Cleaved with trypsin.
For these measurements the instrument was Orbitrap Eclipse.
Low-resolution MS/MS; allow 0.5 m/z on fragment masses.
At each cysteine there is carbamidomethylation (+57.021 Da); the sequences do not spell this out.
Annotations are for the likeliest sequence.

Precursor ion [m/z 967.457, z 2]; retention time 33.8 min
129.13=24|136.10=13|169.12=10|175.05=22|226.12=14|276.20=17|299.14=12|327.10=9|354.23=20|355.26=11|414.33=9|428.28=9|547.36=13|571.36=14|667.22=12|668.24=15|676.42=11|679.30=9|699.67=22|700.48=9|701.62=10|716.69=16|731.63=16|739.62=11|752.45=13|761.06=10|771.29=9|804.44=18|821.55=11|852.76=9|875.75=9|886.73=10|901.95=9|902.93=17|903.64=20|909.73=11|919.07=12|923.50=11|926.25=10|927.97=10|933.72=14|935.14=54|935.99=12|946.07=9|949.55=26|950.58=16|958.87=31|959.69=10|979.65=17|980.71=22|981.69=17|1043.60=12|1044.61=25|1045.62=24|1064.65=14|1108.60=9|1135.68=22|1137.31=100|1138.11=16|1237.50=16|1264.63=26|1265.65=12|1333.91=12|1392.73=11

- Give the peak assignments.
  y(1): 175.05
b(3): 299.14
b(4): 414.33
y(4): 547.36
y(5): 676.42
y(12)^2: 761.06
y(6): 804.44
y(7): 933.72
precursor-H2O^2: 958.87
y(8): 1064.65
y(9): 1135.68
y(10): 1264.63
y(10) 13C: 1265.65
y(11): 1392.73

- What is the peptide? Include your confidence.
  ALNDQKEAMEKEWGER
Estimated confidence: 99%